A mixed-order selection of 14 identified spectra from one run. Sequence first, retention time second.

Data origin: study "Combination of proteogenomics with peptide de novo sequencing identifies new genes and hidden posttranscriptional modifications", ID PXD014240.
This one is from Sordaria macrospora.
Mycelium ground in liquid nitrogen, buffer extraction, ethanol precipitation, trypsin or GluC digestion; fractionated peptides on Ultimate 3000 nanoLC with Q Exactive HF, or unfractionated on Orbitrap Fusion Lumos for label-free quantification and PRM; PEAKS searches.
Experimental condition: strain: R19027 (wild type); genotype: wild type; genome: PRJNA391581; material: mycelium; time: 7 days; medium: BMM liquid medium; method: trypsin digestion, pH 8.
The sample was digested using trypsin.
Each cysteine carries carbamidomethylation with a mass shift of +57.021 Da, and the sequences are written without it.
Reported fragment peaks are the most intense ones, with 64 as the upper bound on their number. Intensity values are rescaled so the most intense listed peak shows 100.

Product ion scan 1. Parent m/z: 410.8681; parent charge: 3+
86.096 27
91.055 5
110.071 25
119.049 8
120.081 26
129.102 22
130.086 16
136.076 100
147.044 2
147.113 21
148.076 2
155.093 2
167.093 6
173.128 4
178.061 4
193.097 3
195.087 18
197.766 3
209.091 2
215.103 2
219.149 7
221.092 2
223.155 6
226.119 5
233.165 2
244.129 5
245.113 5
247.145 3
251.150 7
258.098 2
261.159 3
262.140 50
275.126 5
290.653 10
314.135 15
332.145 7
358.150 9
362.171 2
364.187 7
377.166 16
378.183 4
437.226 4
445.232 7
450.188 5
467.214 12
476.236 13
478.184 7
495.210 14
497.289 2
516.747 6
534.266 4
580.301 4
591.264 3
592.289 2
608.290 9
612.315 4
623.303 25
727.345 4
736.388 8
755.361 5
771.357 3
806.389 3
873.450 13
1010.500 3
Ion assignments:
- y1, 147.113
- y2, 262.140
- y3, 377.166
- y4, 476.236
- y5, 623.303
- y6, 736.388
- y7, 873.450
- y7²⁺, 437.226
- y8, 1010.500
- y9²⁺, 534.266
- b2, 221.092
- b3, 358.150
- b4, 495.210
- b5, 608.290
- b6, 755.361
- b6²⁺, 378.183
- y1-H2O, 129.102
- y1-NH3, 130.086
- y2-H2O, 244.129
- y2-NH3, 245.113
- a2, 193.097
- a4, 467.214
- a5, 580.301
- int GH-CO, 167.093
- int GH, 195.087
- int VD, 215.103
- int FV-CO, 219.149
- int HI-CO, 223.155
- int IF-CO, 233.165
- int FV, 247.145
- int HI, 251.150
- int IF, 261.159
- int HH, 275.126
- int GHH, 332.145
- int FVD, 362.171
- int GHHI, 445.232
- int HIFV, 497.289
- L/I immonium, 86.096
- H immonium, 110.071
- F immonium, 120.081
- Y immonium, 136.076
Best hit: YGHHIFVDDK 99%
Eluted at 10.4 min

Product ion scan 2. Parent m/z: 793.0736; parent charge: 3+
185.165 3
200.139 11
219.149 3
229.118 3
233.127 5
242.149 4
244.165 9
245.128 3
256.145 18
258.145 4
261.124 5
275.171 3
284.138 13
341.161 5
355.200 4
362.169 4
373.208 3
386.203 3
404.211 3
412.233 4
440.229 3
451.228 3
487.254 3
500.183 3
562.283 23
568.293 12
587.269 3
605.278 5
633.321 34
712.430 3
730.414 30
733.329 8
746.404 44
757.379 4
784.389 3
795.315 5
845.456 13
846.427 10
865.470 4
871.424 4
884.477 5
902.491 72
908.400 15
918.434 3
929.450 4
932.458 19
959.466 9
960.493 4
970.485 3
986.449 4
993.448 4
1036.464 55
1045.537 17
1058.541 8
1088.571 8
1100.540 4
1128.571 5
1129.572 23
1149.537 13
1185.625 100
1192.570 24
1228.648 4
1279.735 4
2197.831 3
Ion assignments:
- y2, 275.171
- y3, 404.211
- y5, 562.283
- y6, 633.321
- y7, 746.404
- y8, 845.456
- y9, 902.491
- y10, 1088.571
- y11, 1185.625
- y18²⁺, 959.466
- b2, 200.139
- b9, 932.458
- b10, 1045.537
- b11, 1192.570
- y2-NH3, 258.145
- y3-H2O, 386.203
- y4-H2O, 487.254
- y9-H2O, 884.477
- y16-H2O²⁺, 871.424
- int PY-CO, 233.127
- int GAL, 242.149
- int PW-CO, 256.145
- int PY, 261.124
- int PW, 284.138
- int PWG, 341.161
- int PYT, 362.169
- int PWGV, 440.229
Best hit: AKPYTGWGALM[+15.9949]PWGVLAGTEQK 99%
Likely co-fragmented peptide: NAIEHDDIQIVAVNDPFIEPK, charge 3, m/z 793.07; its peaks: y2 244.165, y3 373.208, y6 730.414, b9 1036.464, y11 1228.648
Eluted at 72.9 min

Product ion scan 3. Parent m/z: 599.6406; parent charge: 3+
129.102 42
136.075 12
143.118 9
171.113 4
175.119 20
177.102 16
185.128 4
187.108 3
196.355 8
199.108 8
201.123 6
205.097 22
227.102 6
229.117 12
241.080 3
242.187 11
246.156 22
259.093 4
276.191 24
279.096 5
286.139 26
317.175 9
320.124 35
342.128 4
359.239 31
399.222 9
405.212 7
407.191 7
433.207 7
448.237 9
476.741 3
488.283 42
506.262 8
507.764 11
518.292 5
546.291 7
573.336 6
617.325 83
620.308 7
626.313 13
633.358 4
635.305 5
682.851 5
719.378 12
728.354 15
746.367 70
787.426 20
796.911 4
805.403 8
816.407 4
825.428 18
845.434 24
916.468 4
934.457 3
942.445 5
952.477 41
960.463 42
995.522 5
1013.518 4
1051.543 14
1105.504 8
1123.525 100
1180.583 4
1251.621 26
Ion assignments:
- y1, 175.119
- y2, 246.156
- y3, 359.239
- y4, 488.283
- y5, 617.325
- y6, 746.367
- y7, 845.434
- y8, 960.463
- y9, 1123.525
- y10, 1251.621
- y10²⁺, 626.313
- y11²⁺, 682.851
- y13²⁺, 796.911
- y14²⁺, 825.428
- b2, 205.097
- b3, 320.124
- b4, 433.207
- b5, 546.291
- b8, 952.477
- b8²⁺, 476.741
- b9, 1051.543
- b10, 1180.583
- y6-H2O, 728.354
- y8-H2O, 942.445
- y9-H2O, 1105.504
- b8-H2O, 934.457
- a2, 177.102
- a4, 405.212
- int IA, 185.128
- int DL-CO, 201.123
- int DL, 229.117
- int EE-H2O, 241.080
- int LK, 242.187
- int EE, 259.093
- int YD, 279.096
- int GDL, 286.139
- int GDLL, 399.222
- int KYD, 407.191
- int KYDV, 506.262
- Y immonium, 136.075
Best hit: FGDLLKYDVEEEIAR 99%
Eluted at 64.4 min

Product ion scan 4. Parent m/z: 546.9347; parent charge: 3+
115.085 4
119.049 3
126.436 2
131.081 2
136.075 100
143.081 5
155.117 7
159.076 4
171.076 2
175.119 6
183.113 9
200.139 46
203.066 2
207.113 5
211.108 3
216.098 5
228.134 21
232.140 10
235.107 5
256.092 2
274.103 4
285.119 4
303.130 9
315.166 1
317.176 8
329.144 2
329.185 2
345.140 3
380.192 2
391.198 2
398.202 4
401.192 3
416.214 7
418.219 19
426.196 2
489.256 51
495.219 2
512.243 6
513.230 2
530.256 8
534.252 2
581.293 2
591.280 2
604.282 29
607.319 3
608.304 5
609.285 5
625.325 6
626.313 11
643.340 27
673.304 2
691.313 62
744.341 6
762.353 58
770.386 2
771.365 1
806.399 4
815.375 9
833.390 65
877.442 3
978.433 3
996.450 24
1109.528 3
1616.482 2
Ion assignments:
- y1, 175.119
- y2, 232.140
- y3, 418.219
- y4, 489.256
- y5, 604.282
- y6, 691.313
- y7, 762.353
- y8, 833.390
- y9, 996.450
- y10, 1109.528
- b2, 228.134
- b3, 315.166
- b4, 416.214
- b5, 530.256
- b6, 643.340
- b7, 806.399
- b8, 877.442
- y3-NH3, 401.192
- y6-H2O, 673.304
- y7-H2O, 744.341
- y8-H2O, 815.375
- y9-H2O, 978.433
- b2-NH3, 211.108
- b4-H2O, 398.202
- b5-H2O, 512.243
- b5-NH3, 513.230
- b6-H2O, 625.325
- b6-NH3, 626.313
- a2, 200.139
- int AA-CO, 115.085
- int AS-CO, 131.081
- int AA, 143.081
- int AS, 159.076
- int SD, 203.066
- int YA-CO, 207.113
- int TN, 216.098
- int YA, 235.107
- int ASD-H2O, 256.092
- int ASD, 274.103
- int STN-H2O, 285.119
- int STN, 303.130
- int AASD, 345.140
- int NLY, 391.198
- Y immonium, 136.075
Best hit: NLSTNLYAASDAWGR 99%
Eluted at 56.8 min

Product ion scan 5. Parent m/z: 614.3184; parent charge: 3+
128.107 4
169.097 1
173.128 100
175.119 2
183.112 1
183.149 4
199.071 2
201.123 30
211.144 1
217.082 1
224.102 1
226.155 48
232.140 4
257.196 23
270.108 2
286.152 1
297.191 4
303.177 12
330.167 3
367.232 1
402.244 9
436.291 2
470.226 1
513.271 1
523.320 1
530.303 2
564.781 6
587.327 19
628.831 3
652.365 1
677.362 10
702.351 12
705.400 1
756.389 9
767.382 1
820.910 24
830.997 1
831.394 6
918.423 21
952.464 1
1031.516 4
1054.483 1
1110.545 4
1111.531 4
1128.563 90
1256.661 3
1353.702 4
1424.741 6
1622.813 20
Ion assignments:
- y1, 175.119
- y2, 232.140
- y3, 303.177
- y4, 402.244
- y5, 530.303
- y6, 587.327
- y7, 702.351
- y8, 831.394
- y9, 918.423
- y10, 1031.516
- y11, 1128.563
- y11²⁺, 564.781
- y12, 1256.661
- y12²⁺, 628.831
- y13, 1353.702
- y13²⁺, 677.362
- y14, 1424.741
- y15²⁺, 756.389
- y16²⁺, 820.910
- b2, 201.123
- b3, 330.167
- y3-NH3, 286.152
- y5-NH3, 513.271
- y11-H2O, 1110.545
- y11-NH3, 1111.531
- y16-H2O, 1622.813
- b2-H2O, 183.112
- b5-H2O, 470.226
- a2, 173.128
- int AP, 169.097
- int PI-CO, 183.149
- int ES-H2O, 199.071
- int PI, 211.144
- int ES, 217.082
- int PK, 226.155
- int APK, 297.191
- int PKPI, 436.291
- int PKPIS, 523.320
- int PKPISE, 652.365
Best hit: TVESAPKPISEDGQVAGR 99%
Eluted at 22.7 min

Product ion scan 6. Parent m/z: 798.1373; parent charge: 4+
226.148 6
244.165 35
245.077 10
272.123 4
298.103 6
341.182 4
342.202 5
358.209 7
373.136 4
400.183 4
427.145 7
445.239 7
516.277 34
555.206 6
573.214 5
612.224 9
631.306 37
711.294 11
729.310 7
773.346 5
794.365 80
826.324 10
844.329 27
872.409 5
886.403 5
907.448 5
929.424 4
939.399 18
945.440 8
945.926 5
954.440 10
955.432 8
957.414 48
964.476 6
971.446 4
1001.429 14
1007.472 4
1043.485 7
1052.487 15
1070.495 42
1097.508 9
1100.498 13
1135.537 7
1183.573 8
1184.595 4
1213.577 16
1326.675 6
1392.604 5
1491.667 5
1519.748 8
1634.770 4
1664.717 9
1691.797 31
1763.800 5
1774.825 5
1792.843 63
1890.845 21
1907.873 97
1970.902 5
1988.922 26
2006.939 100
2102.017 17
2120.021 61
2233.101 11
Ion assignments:
- y2, 244.165
- y3, 358.209
- y4, 445.239
- y5, 516.277
- y6, 631.306
- y7, 794.365
- y8, 907.448
- y9, 964.476
- y11, 1135.537
- y14, 1519.748
- y15, 1634.770
- y16, 1691.797
- y17, 1792.843
- y18, 1907.873
- y18²⁺, 954.440
- y19, 2006.939
- y20, 2120.021
- y21, 2233.101
- b5, 573.214
- b7, 729.310
- b8, 844.329
- b9, 957.414
- b10, 1070.495
- b11, 1183.573
- y3-NH3, 341.182
- y17-H2O, 1774.825
- y18-NH3, 1890.845
- y18-H2O²⁺, 945.440
- y18-NH3²⁺, 945.926
- y19-H2O, 1988.922
- y20-H2O, 2102.017
- b3-H2O, 298.103
- b4-H2O, 427.145
- b5-H2O, 555.206
- b6-H2O, 612.224
- b7-H2O, 711.294
- b8-H2O, 826.324
- b9-H2O, 939.399
- b10-H2O, 1052.487
- a9, 929.424
- int DE, 245.077
- int GVD, 272.123
- int DLL, 342.202
- int DEQ, 373.136
- int QGVD, 400.183
Best hit: EADEQGVDLLLVDTGDRVEGNGLYDASNPK 99%
Eluted at 73.2 min

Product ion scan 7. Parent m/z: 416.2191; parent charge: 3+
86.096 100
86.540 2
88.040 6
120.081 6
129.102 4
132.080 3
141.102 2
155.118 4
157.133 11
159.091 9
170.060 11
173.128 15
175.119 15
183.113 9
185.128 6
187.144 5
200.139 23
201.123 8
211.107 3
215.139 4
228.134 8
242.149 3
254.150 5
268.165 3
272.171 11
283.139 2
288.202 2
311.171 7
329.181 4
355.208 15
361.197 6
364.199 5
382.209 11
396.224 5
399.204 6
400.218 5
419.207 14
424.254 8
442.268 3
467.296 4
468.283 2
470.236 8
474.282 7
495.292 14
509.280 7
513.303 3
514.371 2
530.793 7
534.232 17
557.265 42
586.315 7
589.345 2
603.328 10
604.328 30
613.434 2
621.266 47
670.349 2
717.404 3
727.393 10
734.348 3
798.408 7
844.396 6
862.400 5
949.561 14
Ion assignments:
- y1, 175.119
- y2, 272.171
- y3, 419.207
- y4, 534.232
- y5, 621.266
- y6, 734.348
- y8, 862.400
- b2, 185.128
- b5, 442.268
- b6, 513.303
- y3-CH4SO, 355.208
- y4-CH4SO, 470.236
- y5-CH4SO, 557.265
- y6-CH4SO, 670.349
- y8-CH4SO, 798.408
- y8-H2O, 844.396
- b3-H2O, 268.165
- b5-H2O, 424.254
- b6-H2O, 495.292
- a2, 157.133
- int TV-CO, 173.128
- int TV-H2O, 183.113
- int TV, 201.123
- int VGA, 228.134
- int GAL, 242.149
- int ATVG, 329.181
- L/I immonium, 86.096
- D immonium, 88.040
Best hit: IATVGALSDM[+15.9949]PR 99%
Eluted at 46.4 min

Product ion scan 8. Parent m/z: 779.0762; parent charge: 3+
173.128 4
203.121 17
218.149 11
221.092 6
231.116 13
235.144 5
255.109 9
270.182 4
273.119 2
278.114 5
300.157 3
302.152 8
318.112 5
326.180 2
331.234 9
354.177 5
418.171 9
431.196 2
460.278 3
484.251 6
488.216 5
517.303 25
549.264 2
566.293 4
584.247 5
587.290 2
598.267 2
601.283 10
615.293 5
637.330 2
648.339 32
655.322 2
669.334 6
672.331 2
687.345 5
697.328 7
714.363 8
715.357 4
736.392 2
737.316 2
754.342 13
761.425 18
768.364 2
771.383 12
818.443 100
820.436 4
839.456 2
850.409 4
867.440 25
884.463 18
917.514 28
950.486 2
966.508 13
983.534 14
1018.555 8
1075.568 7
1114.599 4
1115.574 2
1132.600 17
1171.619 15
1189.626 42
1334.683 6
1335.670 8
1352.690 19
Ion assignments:
- y2, 218.149
- y3, 331.234
- y4, 460.278
- y5, 517.303
- y6, 648.339
- y7, 761.425
- y8, 818.443
- y9, 917.514
- y10, 1018.555
- y11, 1075.568
- y12, 1132.600
- y13, 1189.626
- y14, 1352.690
- b2, 231.116
- b3, 302.152
- b6, 601.283
- b7, 714.363
- b8, 771.383
- b9, 884.463
- b10, 983.534
- y12-H2O, 1114.599
- y12-NH3, 1115.574
- y13-H2O, 1171.619
- y14-H2O, 1334.683
- y14-NH3, 1335.670
- b6-NH3, 584.247
- b7-NH3, 697.328
- b9-NH3, 867.440
- b10-NH3, 966.508
- a2, 203.121
- int YG, 221.092
- int GLV, 270.182
- int GGGT, 273.119
- int YGG, 278.114
- int GEI, 300.157
- int MGE, 318.112
- int LMGE, 431.196
Best hit: VMAANNIGLVYGGGTVGLMGEIAK 99%
Eluted at 83.7 min

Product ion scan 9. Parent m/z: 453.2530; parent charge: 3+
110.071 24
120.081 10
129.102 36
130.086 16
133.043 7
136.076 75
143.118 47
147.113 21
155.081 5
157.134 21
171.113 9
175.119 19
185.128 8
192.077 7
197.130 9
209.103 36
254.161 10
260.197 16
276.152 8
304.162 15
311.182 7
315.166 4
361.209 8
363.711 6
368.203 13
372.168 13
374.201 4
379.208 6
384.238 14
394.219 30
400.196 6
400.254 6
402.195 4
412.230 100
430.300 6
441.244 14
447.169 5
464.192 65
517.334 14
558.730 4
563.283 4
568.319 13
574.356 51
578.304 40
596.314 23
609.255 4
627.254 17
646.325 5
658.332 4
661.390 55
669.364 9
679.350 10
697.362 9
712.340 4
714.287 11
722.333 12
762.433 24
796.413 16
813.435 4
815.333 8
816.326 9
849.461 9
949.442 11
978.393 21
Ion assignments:
- y1, 147.113
- y2, 260.197
- y4, 430.300
- y5, 517.334
- y6, 574.356
- y7, 661.390
- y8, 762.433
- y9, 849.461
- b2, 254.161
- b3, 311.182
- b4, 412.230
- b6, 596.314
- b7, 697.362
- y1-H2O, 129.102
- y1-NH3, 130.086
- b4-H2O, 394.219
- b6-H2O, 578.304
- b7-H2O, 679.350
- a4, 384.238
- a6, 568.319
- a7, 669.364
- int PG, 155.081
- int GSGL, 315.166
Best hit: RPGTPSTSGSGLLK 99%
Likely co-fragmented peptide: GLAHYTSYCER, charge 3, m/z 452.87; its peaks: b2 171.113, y1 175.119, y2 304.162, b4 379.208, y3 464.192, y4 627.254, y5 714.287, y6 815.333, y7 978.393
Eluted at 15.5 min

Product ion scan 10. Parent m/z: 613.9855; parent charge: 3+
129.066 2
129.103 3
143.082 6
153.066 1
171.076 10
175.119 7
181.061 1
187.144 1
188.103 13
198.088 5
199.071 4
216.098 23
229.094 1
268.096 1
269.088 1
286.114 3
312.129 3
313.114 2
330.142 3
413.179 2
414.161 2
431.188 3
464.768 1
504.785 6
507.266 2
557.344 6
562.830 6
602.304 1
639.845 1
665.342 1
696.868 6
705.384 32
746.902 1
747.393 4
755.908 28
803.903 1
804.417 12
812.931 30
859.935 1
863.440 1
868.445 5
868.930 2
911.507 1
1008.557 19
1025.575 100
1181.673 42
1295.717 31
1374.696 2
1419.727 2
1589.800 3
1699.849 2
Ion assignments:
- y1, 175.119
- y5, 557.344
- y9²⁺, 464.768
- y10, 1025.575
- y11²⁺, 562.830
- y12, 1181.673
- y13, 1295.717
- y14²⁺, 705.384
- y15²⁺, 755.908
- y16²⁺, 812.931
- b2, 216.098
- b3, 330.142
- b4, 431.188
- y9-NH3, 911.507
- y10-NH3, 1008.557
- y10-NH3²⁺, 504.785
- y13-NH3²⁺, 639.845
- y14-NH3²⁺, 696.868
- y15-H2O²⁺, 746.902
- y15-NH3²⁺, 747.393
- y16-NH3²⁺, 804.417
- b2-H2O, 198.088
- b2-NH3, 199.071
- b3-H2O, 312.129
- b3-NH3, 313.114
- b4-H2O, 413.179
- b4-NH3, 414.161
- a2, 188.103
- int NN, 229.094
- int NNG, 286.114
Best hit: NTNTNNGVPGSARPLTAR 99%
Eluted at 16.8 min

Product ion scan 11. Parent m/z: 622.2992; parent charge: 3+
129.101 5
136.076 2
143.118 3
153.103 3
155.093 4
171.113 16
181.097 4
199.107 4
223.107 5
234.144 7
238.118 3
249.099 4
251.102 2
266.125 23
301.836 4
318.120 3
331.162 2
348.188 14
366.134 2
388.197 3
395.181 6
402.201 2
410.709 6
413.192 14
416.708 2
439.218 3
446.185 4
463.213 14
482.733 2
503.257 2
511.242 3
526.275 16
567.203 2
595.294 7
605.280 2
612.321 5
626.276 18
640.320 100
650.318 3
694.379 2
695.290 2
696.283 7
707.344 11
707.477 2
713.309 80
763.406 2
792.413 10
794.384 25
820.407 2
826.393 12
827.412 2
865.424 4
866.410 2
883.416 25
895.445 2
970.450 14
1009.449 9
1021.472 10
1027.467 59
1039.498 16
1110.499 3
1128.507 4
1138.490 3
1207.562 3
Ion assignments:
- y2, 234.144
- y3, 348.188
- y4, 463.213
- y5, 626.276
- y6, 713.309
- y7, 826.393
- y8, 883.416
- y9, 970.450
- y10, 1027.467
- y11, 1128.507
- b2, 266.125
- b3, 413.192
- b4, 526.275
- b5, 640.320
- b8, 895.445
- b10, 1039.498
- y1-H2O, 129.101
- y3-NH3, 331.162
- y4-NH3, 446.185
- y4-H2O²⁺, 223.107
- y6-H2O, 695.290
- y6-NH3, 696.283
- y10-H2O, 1009.449
- y11-H2O, 1110.499
- y12-H2O, 1207.562
- b2-NH3, 249.099
- b3-H2O, 395.181
- b7-H2O, 820.407
- b7-H2O²⁺, 410.709
- b8-H2O²⁺, 439.218
- b9-H2O²⁺, 482.733
- b10-H2O, 1021.472
- b10-H2O²⁺, 511.242
- a5, 612.321
- int GI-CO, 143.118
- int GI, 171.113
- int PT-H2O, 181.097
- int PT, 199.107
- int SY, 251.102
- int QFLN, 503.257
- Y immonium, 136.076
Best hit: HQFLNPTGSGISYDNSK 99%
Eluted at 36.1 min

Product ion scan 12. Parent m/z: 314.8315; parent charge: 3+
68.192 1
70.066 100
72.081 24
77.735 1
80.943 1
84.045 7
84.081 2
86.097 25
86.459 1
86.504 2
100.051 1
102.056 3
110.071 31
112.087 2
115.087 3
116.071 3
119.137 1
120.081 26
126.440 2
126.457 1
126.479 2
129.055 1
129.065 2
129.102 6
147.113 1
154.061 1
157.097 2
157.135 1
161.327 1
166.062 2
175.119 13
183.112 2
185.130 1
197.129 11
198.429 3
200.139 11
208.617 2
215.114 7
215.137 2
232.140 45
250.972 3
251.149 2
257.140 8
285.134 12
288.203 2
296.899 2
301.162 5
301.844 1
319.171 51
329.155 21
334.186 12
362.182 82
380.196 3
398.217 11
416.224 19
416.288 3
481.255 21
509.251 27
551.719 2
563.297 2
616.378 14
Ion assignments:
- y1, 175.119
- y2, 232.140
- y3, 319.171
- y4, 416.224
- y4²⁺, 208.617
- y5, 563.297
- b3, 380.196
- y2-NH3, 215.114
- y3-H2O, 301.162
- y4-H2O, 398.217
- b3-H2O, 362.182
- b4-H2O, 509.251
- a1, 102.056
- a2, 215.137
- int IH, 251.149
- int HF-CO, 257.140
- int HF, 285.134
- P immonium, 70.066
- E-H2O immonium, 84.045
- L/I immonium, 86.097
- H immonium, 110.071
- R-NH3 immonium, 112.087
- F immonium, 120.081
Best hit: EIHFPSGR 99%
Eluted at 19.2 min

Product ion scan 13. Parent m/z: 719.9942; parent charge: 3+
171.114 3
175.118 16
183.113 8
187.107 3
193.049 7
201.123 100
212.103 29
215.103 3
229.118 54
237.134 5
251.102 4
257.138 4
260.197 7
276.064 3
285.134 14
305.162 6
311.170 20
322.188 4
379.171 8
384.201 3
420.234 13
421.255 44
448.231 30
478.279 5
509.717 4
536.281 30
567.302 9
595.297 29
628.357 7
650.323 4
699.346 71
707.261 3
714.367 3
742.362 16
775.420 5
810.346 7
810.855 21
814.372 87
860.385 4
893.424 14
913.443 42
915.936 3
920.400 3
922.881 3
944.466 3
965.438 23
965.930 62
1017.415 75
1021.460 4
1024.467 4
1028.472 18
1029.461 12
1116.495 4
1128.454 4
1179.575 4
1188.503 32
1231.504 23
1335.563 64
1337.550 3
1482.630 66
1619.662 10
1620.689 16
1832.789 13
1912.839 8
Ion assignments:
- y1, 175.118
- y2, 322.188
- y3, 421.255
- y4, 536.281
- y5, 699.346
- y6, 814.372
- y7, 913.443
- y8, 1028.472
- y9, 1188.503
- y10, 1335.563
- y11, 1482.630
- y12²⁺, 810.346
- y14, 1832.789
- y15²⁺, 965.438
- b2, 229.118
- y2-NH3, 305.162
- y15-NH3, 1912.839
- a2, 201.123
- int DV-CO, 187.107
- int PN, 212.103
- int DV, 215.103
- int VH, 237.134
- int HF-CO, 257.138
- int CD, 276.064
- int HF, 285.134
- int PNV, 311.170
- int VHF, 384.201
- int PNVH, 448.231
- int PNVHF, 595.297
- int PNVHFF, 742.362
Best hit: VEPNVHFFCDVDYDVFR 99%
Eluted at 73.8 min

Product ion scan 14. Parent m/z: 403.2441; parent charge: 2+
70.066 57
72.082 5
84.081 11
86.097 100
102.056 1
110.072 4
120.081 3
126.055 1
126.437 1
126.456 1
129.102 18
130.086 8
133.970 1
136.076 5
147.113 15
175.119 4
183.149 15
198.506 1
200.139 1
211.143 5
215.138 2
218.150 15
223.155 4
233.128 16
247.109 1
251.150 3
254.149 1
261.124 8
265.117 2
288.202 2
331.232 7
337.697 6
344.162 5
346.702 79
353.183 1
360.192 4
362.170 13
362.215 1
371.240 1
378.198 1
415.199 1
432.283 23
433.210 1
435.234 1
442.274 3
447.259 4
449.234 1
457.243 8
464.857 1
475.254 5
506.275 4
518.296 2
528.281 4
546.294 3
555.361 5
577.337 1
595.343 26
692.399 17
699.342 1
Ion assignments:
- y1, 147.113
- y2, 218.150
- y3, 331.232
- y4, 432.283
- y5, 595.343
- y6, 692.399
- y6²⁺, 346.702
- b2, 211.143
- b4, 475.254
- y1-H2O, 129.102
- y1-NH3, 130.086
- y2-H2O, 200.139
- y5-H2O, 577.337
- y6-H2O²⁺, 337.697
- b4-H2O, 457.243
- a2, 183.149
- a4, 447.259
- int TI, 215.138
- int PY-CO, 233.128
- int YT-H2O, 247.109
- int PY, 261.124
- int YT, 265.117
- int PYT-H2O, 344.162
- int PYT, 362.170
- int PYTIA, 546.294
- P immonium, 70.066
- K-NH3 immonium, 84.081
- L/I immonium, 86.097
- Y immonium, 136.076
Best hit: LPYTIAK 99%
Eluted at 27.1 min